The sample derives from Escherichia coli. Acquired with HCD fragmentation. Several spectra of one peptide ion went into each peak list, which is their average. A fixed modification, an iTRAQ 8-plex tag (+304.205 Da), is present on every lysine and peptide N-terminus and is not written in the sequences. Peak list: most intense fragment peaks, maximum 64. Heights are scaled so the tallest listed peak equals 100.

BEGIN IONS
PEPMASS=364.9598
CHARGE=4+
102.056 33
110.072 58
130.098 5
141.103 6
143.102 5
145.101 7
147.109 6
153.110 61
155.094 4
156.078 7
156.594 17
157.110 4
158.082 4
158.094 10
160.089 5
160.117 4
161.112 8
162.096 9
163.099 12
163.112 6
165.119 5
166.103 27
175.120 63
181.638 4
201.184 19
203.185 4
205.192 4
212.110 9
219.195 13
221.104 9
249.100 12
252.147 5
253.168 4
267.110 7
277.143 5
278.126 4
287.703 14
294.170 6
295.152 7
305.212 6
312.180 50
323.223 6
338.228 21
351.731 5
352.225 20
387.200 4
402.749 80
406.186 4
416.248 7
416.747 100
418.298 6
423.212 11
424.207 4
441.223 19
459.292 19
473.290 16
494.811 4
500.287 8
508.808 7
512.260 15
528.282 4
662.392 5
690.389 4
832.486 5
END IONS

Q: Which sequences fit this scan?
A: LREELAEHR
Confidence: 99%

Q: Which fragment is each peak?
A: 102.056: immonium E | 110.072: immonium H | 156.594: y2^2+ | 157.110: y1-H2O | 158.094: y1-NH3 | 175.120: y1 | 212.110: y3-H2O^2+ | 249.100: int. EH-H2O | 267.110: int. EH | 287.703: b2^2+ | 294.170: y2-H2O | 295.152: y7^3+ | 305.212: whole tag | 312.180: y2 | 352.225: b3^2+ | 416.747: b4^2+ | 418.298: b1 | 423.212: y3-H2O | 441.223: y3 | 473.290: b5^2+ | 508.808: b6^2+ | 512.260: y4 | 528.282: int. REEL | 832.486: b4

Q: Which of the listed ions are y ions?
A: y1, y2, y3, y4 and y7.